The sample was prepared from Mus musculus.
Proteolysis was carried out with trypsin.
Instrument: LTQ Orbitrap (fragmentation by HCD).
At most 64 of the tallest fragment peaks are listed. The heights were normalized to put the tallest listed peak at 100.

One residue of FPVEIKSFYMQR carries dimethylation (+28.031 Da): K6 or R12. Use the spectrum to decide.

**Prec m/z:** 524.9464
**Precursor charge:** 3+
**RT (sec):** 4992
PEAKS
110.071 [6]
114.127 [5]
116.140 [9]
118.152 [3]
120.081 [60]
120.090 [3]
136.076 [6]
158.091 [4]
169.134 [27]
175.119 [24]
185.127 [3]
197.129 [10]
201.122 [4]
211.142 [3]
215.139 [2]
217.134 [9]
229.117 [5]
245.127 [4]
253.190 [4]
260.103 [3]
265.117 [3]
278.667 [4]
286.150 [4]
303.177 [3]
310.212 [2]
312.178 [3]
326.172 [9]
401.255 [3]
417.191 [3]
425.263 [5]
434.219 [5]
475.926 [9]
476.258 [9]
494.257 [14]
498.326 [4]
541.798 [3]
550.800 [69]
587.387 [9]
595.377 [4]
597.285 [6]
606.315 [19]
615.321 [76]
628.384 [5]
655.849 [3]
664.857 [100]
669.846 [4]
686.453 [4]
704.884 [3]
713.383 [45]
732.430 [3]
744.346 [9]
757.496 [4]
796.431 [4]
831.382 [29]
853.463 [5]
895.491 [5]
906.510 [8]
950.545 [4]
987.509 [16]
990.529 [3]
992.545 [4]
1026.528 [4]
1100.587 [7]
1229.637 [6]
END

Checked against y1 at 175.119, y5 at 744.346 and y6 at 831.382: K6 fits, no fit for R12. The position is K6, as in FPVEIK[Dimethyl]SFYMQR.

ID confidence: probable, 90%
Fragment annotation:
- 175.119: y1
- 303.177: y2
- 434.219: y3
- 597.285: y4
- 744.346: y5
- 831.382: y6
- 987.509: y7
- 494.257: y7++
- 1100.587: y8
- 550.800: y8++
- 1229.637: y9
- 615.321: y9++
- 664.857: y10++
- 713.383: y11++
- 475.926: y11+++
- 245.127: b2
- 158.091: y1-NH3
- 286.150: y2-NH3
- 417.191: y3-NH3
- 541.798: y8-H2O++
- 606.315: y9-H2O++
- 655.849: y10-H2O++
- 217.134: a2
- 169.134: internal PV-CO
- 197.129: internal PV
- 201.122: internal VE-CO
- 229.117: internal VE
- 326.172: internal PVE
- 498.326: internal VEIK[Dimethyl]
- 120.081: imm F
- 136.076: imm Y
- 476.258: y11+++ 13C